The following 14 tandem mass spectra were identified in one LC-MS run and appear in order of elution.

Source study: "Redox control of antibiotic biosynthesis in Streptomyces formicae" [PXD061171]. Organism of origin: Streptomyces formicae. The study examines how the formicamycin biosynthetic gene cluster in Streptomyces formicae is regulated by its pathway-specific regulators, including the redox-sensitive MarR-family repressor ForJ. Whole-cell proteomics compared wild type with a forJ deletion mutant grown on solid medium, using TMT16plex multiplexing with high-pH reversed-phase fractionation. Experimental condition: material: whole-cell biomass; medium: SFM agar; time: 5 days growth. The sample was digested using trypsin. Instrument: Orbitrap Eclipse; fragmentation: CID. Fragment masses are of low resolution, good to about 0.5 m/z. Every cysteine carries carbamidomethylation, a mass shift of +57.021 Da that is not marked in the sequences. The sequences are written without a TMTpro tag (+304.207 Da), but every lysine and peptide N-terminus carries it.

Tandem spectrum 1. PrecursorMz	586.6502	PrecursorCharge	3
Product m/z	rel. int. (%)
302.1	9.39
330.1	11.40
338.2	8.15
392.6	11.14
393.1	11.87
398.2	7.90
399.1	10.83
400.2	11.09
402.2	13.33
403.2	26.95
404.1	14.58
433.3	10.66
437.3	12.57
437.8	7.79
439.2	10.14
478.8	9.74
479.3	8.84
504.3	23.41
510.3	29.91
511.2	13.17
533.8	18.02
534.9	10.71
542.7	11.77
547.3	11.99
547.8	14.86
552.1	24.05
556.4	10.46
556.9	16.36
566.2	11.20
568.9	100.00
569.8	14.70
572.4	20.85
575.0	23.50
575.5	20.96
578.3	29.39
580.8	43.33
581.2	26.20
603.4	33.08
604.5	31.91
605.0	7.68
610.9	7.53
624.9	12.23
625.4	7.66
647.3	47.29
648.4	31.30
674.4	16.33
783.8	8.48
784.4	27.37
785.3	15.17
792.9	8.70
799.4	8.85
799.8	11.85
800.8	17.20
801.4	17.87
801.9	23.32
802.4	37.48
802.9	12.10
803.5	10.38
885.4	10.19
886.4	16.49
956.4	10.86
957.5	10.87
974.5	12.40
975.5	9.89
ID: QAVAQATHHATYR
Estimated probability: 0.99
Monoisotopic mass: 1756.9294 Da
Backbone bonds with an ion: 11 of 12
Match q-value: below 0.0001
Marked peaks: 338.2 (y2); 439.2 (y3); 510.3 (y4); 647.3 (y5); 784.4 (y6); 885.4 (y7); 956.4 (y8); 542.7 (y9(2+)); 578.3 (y10(2+)); 433.3 (b1); 504.3 (b2); 603.4 (b3); 674.4 (b4); 802.4 (b5); 437.3 (b6(2+)); 974.5 (b7); 556.4 (b8(2+)); 624.9 (b9(2+)); 478.8 (y8(2+) or b7-18(2+)); 580.8 (p-18(3+)); 511.2 (y4 iso1); 785.3 (y6 iso1)

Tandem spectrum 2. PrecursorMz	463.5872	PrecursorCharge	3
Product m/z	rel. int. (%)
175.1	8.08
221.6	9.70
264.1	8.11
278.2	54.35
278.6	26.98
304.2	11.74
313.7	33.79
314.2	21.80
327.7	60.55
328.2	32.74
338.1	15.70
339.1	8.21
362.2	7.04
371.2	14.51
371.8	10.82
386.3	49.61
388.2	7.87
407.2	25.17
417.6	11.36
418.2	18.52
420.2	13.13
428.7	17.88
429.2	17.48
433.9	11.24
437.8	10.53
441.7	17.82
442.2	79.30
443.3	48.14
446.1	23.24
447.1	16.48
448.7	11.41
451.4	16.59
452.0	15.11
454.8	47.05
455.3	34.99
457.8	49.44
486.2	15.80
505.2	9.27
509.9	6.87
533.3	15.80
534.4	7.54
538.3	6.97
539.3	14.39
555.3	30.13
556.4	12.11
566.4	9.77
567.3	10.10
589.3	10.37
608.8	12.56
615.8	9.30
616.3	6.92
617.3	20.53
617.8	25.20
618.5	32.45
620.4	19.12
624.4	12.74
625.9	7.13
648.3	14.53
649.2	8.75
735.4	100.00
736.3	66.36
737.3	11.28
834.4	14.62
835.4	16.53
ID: HLVSDDGSVR
Estimated probability: 0.99
Monoisotopic mass: 1387.7380 Da
Backbone bonds with an ion: 7 of 9
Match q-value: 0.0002
Marked peaks: 175.1 (y1); 418.2 (y4); 533.3 (y5); 648.3 (y6); 735.4 (y7); 834.4 (y8); 417.6 (y8(2+)); 442.2 (b1); 221.6 (b1(2+)); 555.3 (b2); 278.2 (b2(2+)); 327.7 (b3(2+)); 371.2 (b4(2+)); 428.7 (b5(2+)); 486.2 (b6(2+)); 538.3 (b2-17); 457.8 (p-18(3+)); 534.4 (y5 iso1); 556.4 (b2 iso1)

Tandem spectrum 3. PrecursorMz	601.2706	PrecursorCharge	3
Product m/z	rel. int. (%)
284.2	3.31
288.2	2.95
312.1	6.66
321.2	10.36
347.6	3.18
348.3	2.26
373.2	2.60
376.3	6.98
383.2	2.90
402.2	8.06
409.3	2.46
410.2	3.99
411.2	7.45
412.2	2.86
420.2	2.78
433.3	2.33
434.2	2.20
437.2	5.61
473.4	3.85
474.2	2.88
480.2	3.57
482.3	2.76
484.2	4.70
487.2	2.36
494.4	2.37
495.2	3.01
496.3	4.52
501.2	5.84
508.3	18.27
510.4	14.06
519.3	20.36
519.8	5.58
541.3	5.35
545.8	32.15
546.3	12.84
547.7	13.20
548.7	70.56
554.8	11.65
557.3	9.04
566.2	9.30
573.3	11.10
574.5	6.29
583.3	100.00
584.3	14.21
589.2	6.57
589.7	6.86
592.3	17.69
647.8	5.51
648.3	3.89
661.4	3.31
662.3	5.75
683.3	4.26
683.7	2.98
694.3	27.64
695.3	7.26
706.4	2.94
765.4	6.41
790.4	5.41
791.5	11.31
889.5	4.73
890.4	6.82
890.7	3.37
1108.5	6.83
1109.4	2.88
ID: DQSADDTAWAM(+15.99)DR
Estimated probability: 0.99
Monoisotopic mass: 1800.7909 Da
Backbone bonds with an ion: 5 of 12
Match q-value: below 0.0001
Marked peaks: 437.2 (y3); 508.3 (y4); 694.3 (y5); 765.4 (y6); 383.2 (y6(2+)); 548.7 (y9(2+)); 706.4 (b4); 519.3 (b7(2+)); 1108.5 (b8); 554.8 (b8(2+)); 510.4 (b7-18(2+)); 545.8 (b8-18(2+)); 695.3 (y5 iso1); 1109.4 (b8 iso1)

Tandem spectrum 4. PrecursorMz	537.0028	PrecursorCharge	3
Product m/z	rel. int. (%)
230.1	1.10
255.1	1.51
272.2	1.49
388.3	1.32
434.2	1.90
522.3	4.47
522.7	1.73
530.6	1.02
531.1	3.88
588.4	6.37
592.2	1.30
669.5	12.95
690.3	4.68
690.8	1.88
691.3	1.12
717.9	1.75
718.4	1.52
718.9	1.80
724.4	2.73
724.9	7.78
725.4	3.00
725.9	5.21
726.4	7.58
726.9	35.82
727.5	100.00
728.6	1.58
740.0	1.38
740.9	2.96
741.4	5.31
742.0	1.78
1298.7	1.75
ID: EGTVTLKPR
Estimated probability: 0.90
Monoisotopic mass: 1607.9856 Da
Backbone bonds with an ion: 2 of 8
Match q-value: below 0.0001
Marked peaks: 588.4 (y8(2+)); 669.5 (b7(2+)); 531.1 (p-18(3+))

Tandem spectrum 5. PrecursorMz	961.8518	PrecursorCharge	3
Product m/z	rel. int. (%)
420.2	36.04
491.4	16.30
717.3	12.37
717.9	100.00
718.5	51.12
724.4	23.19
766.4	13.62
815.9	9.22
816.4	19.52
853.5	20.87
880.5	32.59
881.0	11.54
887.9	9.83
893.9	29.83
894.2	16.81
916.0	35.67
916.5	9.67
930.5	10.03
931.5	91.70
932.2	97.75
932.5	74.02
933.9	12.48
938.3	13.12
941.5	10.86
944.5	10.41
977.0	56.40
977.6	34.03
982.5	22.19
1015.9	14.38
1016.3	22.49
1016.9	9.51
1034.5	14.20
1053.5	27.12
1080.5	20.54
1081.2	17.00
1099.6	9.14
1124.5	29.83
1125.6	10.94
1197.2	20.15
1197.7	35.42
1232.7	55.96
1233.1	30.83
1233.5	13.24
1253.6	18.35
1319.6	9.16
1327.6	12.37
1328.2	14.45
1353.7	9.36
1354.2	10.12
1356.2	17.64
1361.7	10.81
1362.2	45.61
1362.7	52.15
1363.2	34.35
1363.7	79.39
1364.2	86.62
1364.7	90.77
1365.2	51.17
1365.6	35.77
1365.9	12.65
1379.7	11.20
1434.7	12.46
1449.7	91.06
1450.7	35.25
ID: DAPVEDAKPVEAAEESKDA
Estimated probability: 0.99
Monoisotopic mass: 2882.5331 Da
Backbone bonds with an ion: 14 of 18
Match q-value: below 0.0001
Marked peaks: 724.4 (y4); 853.5 (y5); 982.5 (y6); 1053.5 (y7); 1124.5 (y8); 1253.6 (y9); 1449.7 (y11); 941.5 (y12(2+)); 977.0 (y13(2+)); 1034.5 (y14(2+)); 1099.6 (y15(2+)); 1197.2 (y17(2+)); 1232.7 (y18(2+)); 420.2 (b1); 491.4 (b2); 816.4 (b5); 931.5 (b6); 1434.7 (b8); 717.9 (b8(2+)); 815.9 (b10(2+)); 880.5 (b11(2+)); 916.0 (b12(2+)); 1016.3 (b14(2+)); 1080.5 (b15(2+)); 932.2 (b18(3+)); 766.4 (b9(2+) or y16(3+)); 1125.6 (y8 iso1); 1450.7 (y11 iso1)

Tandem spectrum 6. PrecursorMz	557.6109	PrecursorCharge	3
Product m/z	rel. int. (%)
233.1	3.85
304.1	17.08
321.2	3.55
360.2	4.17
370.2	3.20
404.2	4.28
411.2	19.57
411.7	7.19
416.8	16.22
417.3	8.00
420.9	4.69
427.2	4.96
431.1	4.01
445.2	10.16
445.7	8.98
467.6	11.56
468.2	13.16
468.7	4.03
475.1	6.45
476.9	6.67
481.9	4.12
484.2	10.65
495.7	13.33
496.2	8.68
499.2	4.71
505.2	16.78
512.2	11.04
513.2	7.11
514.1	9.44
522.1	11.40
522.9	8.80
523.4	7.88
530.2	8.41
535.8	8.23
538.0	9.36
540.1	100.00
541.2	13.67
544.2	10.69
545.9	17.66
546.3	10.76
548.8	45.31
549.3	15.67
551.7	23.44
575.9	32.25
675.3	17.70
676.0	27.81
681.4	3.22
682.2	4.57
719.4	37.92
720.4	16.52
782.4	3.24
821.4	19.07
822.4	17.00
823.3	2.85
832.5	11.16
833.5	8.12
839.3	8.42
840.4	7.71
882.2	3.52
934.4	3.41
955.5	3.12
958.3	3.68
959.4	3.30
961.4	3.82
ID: VADELGTDFDER
Estimated probability: 0.99
Monoisotopic mass: 1669.8120 Da
Backbone bonds with an ion: 7 of 11
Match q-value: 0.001
Marked peaks: 304.1 (y2); 681.4 (y5); 782.4 (y6); 839.3 (y7); 476.9 (y8(2+)); 404.2 (b1); 475.1 (b2); 719.4 (b4); 832.5 (b5); 445.2 (b6(2+)); 495.7 (b7(2+)); 549.3 (y4-17); 934.4 (y8-18); 675.3 (b10-18(2+)); 551.7 (p-18(3+)); 720.4 (b4 iso1)

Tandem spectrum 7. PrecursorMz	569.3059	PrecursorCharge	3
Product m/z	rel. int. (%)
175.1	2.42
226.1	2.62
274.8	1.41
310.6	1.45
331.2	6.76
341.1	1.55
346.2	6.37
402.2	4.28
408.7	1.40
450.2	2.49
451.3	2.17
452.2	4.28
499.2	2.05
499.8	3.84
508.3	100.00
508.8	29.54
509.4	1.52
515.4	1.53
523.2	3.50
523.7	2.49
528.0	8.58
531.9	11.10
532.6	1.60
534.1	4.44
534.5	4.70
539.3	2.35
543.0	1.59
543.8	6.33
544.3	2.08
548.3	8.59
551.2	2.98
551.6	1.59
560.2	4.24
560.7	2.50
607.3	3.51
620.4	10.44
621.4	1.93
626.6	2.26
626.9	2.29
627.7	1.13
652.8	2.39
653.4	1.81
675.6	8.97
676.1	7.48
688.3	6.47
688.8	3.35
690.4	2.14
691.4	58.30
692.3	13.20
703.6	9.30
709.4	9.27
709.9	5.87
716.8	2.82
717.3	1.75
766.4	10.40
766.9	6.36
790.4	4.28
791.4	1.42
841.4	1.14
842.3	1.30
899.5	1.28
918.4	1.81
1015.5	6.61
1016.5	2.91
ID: FPAAPQDCLAGVR
Estimated probability: 0.99
Monoisotopic mass: 1704.8942 Da
Backbone bonds with an ion: 9 of 12
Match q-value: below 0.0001
Marked peaks: 175.1 (y1); 331.2 (y3); 402.2 (y4); 790.4 (y7); 918.4 (y8); 1015.5 (y9); 508.3 (y9(2+)); 543.8 (y10(2+)); 452.2 (b1); 620.4 (b3); 691.4 (b4); 652.8 (b9(2+)); 716.8 (b11(2+)); 766.4 (b12(2+)); 621.4 (b3 iso1); 692.3 (b4 iso1); 791.4 (y7 iso1); 1016.5 (y9 iso1)

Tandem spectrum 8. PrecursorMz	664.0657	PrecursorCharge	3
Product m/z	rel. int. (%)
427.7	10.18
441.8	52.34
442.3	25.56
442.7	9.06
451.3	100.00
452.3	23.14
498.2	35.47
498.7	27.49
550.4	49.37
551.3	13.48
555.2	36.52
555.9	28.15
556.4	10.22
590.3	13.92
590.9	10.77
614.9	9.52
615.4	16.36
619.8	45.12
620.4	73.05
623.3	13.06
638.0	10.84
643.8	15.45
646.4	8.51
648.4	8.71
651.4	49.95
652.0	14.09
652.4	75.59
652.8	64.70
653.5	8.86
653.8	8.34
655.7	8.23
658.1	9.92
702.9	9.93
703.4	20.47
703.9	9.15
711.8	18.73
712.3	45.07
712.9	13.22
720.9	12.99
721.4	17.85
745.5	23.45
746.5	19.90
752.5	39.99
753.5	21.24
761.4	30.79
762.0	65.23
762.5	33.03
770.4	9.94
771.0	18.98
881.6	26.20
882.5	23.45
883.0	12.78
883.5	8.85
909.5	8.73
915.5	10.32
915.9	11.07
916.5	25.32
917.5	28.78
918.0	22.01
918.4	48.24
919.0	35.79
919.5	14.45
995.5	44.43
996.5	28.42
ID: VLIDHLNETTVK
Estimated probability: 0.95
Monoisotopic mass: 1989.1756 Da
Backbone bonds with an ion: 8 of 11
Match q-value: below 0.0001
Marked peaks: 451.3 (y1); 550.4 (y2); 651.4 (y3); 752.5 (y4); 881.6 (y5); 995.5 (y6); 623.3 (y8(2+)); 745.5 (b4); 441.8 (b5(2+)); 619.8 (b8(2+)); 720.9 (b10(2+)); 770.4 (b11(2+)); 498.2 (y6(2+) or b6(2+)); 555.2 (b7(2+) or y7(2+)); 452.3 (y1 iso1); 551.3 (y2 iso1); 753.5 (y4 iso1); 996.5 (y6 iso1)

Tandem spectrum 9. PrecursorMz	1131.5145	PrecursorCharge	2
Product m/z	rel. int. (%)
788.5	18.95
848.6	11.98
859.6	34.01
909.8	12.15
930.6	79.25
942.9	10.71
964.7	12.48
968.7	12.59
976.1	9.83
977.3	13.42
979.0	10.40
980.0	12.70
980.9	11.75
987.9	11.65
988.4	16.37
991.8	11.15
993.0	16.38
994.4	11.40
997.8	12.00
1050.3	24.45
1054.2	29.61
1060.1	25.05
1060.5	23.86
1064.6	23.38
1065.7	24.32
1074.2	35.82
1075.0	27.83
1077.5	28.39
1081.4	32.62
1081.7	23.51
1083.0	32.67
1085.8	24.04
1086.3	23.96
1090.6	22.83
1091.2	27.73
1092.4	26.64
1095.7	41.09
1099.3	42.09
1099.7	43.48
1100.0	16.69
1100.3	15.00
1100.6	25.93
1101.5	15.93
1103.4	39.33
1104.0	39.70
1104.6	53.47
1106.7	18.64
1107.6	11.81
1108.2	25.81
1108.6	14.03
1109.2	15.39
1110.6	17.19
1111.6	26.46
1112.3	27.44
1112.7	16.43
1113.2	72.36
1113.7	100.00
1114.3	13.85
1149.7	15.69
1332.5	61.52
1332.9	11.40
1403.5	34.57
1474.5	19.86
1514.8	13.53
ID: LDAALAAPEADGDPEDDADS
Estimated probability: 0.90
Monoisotopic mass: 2261.0144 Da
Backbone bonds with an ion: 4 of 19
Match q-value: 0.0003
Marked peaks: 1332.5 (y13); 1403.5 (y14); 1474.5 (y15); 788.5 (b5); 859.6 (b6); 930.6 (b7); 1514.8 (b13)

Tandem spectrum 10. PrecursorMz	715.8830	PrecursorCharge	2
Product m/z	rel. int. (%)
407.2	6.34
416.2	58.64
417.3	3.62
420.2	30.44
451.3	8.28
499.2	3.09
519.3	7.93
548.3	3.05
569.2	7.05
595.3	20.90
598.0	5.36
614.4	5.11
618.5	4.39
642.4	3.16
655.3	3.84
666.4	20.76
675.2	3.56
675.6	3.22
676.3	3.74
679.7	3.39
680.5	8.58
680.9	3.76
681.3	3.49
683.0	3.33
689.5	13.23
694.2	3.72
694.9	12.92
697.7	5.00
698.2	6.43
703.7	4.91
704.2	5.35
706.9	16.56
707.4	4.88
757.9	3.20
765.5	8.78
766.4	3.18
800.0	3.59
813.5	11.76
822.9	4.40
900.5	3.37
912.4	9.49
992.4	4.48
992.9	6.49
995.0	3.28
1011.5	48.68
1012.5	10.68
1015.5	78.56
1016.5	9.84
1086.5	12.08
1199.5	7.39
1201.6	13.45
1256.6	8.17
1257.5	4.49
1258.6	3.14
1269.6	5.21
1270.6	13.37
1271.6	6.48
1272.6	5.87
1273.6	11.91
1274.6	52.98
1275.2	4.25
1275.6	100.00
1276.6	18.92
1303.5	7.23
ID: DVFFSDALGR
Estimated probability: 0.99
Monoisotopic mass: 1429.7526 Da
Backbone bonds with an ion: 9 of 9
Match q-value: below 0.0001
Marked peaks: 416.2 (y4); 765.5 (y7); 912.4 (y8); 1011.5 (y9); 420.2 (b1); 519.3 (b2); 666.4 (b3); 813.5 (b4); 900.5 (b5); 1015.5 (b6); 1086.5 (b7); 1199.5 (b8); 1256.6 (b9); 706.9 (p-18(2+)); 417.3 (y4 iso1); 766.4 (y7 iso1); 1012.5 (y9 iso1); 1016.5 (b6 iso1); 1257.5 (b9 iso1)

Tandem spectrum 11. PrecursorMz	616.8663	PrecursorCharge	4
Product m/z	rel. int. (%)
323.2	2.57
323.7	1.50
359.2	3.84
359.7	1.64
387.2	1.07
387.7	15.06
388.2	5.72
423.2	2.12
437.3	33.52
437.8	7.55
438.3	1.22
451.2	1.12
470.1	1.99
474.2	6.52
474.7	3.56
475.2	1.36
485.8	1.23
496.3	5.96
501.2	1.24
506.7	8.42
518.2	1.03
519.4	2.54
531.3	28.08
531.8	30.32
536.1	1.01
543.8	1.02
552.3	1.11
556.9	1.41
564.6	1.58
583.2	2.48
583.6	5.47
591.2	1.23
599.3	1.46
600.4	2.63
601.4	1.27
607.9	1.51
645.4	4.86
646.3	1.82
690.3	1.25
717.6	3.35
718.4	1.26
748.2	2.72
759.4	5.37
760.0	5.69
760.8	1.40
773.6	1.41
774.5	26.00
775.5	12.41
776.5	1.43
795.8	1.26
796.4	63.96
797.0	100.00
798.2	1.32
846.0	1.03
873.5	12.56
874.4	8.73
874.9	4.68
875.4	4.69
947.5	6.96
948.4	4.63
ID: ITVVGVPDKPGEAASIFR
Estimated probability: 0.90
Monoisotopic mass: 2463.4346 Da
Backbone bonds with an ion: 6 of 17
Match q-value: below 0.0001
Marked peaks: 947.5 (y9); 474.2 (y9(2+)); 748.2 (y11(2+)); 796.4 (y12(2+)); 531.8 (y12(3+)); 519.4 (b2); 717.6 (b4); 774.5 (b5); 387.7 (b5(2+)); 873.5 (b6); 437.3 (b6(2+)); 759.4 (b9(2+)); 600.4 (b3-18); 601.4 (b3-18 iso1); 718.4 (b4 iso1); 775.5 (b5 iso1); 948.4 (y9 iso1)

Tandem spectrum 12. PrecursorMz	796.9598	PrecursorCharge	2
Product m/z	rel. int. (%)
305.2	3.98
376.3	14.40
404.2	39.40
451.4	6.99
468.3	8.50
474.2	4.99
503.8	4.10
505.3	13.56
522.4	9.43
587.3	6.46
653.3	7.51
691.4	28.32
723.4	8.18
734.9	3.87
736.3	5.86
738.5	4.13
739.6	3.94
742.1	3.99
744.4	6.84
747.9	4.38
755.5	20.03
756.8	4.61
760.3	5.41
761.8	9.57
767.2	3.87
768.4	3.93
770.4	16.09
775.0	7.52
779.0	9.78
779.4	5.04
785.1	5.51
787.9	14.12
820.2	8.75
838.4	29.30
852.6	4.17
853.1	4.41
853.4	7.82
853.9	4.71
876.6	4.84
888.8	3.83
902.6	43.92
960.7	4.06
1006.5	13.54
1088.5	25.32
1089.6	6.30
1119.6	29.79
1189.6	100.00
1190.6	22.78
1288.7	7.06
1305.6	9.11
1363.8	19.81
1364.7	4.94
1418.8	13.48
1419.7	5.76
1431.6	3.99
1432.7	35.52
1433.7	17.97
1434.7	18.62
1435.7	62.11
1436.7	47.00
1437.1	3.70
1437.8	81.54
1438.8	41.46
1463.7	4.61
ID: VTGEFPALWLR
Estimated probability: 0.99
Monoisotopic mass: 1591.9047 Da
Backbone bonds with an ion: 8 of 10
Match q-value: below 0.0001
Marked peaks: 474.2 (y3); 587.3 (y4); 755.5 (y6); 902.6 (y7); 1088.5 (y9); 1189.6 (y10); 404.2 (b1); 505.3 (b2); 691.4 (b4); 838.4 (b5); 1006.5 (b7); 1119.6 (b8); 1305.6 (b9); 1418.8 (b10); 738.5 (y6-17); 1288.7 (b9-17); 376.3 (a1); 787.9 (p-18(2+)); 1089.6 (y9 iso1); 1190.6 (y10 iso1); 1419.7 (b10 iso1)

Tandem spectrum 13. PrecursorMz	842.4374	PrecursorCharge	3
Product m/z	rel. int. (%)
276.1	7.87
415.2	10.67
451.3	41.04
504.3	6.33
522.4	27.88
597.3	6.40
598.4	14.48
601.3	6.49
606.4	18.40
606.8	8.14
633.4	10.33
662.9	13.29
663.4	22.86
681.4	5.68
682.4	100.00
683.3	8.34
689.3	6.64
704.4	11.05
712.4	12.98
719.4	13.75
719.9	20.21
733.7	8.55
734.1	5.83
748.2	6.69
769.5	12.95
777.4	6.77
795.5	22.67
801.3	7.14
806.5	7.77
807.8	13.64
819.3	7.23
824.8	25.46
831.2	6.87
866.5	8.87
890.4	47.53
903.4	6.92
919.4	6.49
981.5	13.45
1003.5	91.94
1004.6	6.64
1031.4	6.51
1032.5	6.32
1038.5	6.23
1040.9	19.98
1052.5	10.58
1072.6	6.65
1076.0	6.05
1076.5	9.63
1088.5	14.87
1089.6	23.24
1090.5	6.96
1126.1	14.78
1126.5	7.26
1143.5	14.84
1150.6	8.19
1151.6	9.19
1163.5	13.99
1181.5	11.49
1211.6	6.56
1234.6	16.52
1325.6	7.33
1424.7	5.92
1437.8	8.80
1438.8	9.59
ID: M(+15.99)GPFELTDLIGQDVNEAVTR
Estimated probability: 0.90
Monoisotopic mass: 2524.2804 Da
Backbone bonds with an ion: 9 of 19
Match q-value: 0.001
Marked peaks: 276.1 (y2); 689.3 (y6); 903.4 (y8); 1088.5 (y10); 601.3 (y11(2+)); 606.4 (b3); 1211.6 (b8); 662.9 (b9(2+)); 1437.8 (b10); 719.4 (b10(2+)); 1040.9 (b16(2+)); 1076.5 (b17(2+)); 1126.1 (b18(2+)); 1438.8 (b10 iso1)

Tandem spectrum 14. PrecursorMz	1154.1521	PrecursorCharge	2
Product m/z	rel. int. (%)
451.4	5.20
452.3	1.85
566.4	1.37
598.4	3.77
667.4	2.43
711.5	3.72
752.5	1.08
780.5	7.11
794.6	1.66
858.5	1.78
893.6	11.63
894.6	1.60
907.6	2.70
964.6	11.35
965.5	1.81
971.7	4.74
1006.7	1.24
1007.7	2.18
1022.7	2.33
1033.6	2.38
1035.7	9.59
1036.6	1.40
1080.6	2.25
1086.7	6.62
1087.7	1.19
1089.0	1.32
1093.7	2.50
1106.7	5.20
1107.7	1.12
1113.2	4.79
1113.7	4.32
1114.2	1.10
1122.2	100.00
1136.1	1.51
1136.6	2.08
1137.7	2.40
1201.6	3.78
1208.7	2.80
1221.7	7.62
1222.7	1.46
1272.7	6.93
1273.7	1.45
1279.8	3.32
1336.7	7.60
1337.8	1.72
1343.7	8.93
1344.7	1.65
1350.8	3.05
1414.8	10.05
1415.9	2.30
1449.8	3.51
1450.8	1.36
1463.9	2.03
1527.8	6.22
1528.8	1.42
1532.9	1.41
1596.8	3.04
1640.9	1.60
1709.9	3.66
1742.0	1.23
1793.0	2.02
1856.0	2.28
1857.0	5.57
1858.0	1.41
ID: FNTLLAAADDLM(+15.99)LFK
Estimated probability: 0.99
Monoisotopic mass: 2306.2841 Da
Backbone bonds with an ion: 14 of 14
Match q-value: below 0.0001
Marked peaks: 451.4 (y1); 598.4 (y2); 711.5 (y3); 858.5 (y4); 971.7 (y5); 1086.7 (y6); 1201.6 (y7); 1272.7 (y8); 1343.7 (y9); 1414.8 (y10); 1527.8 (y11); 1856.0 (y14); 566.4 (b2); 667.4 (b3); 780.5 (b4); 893.6 (b5); 964.6 (b6); 1035.7 (b7); 1106.7 (b8); 1221.7 (b9); 1336.7 (b10); 1449.8 (b11); 1596.8 (b12); 1709.9 (b13); 1857.0 (b14); 1007.7 (a7); 894.6 (b5 iso1); 965.5 (b6 iso1); 1036.6 (b7 iso1); 1087.7 (y6 iso1); 1107.7 (b8 iso1); 1222.7 (b9 iso1); 1273.7 (y8 iso1); 1337.8 (b10 iso1); 1344.7 (y9 iso1); 1415.9 (y10 iso1); 1450.8 (b11 iso1); 1528.8 (y11 iso1); 1858.0 (b14 iso1)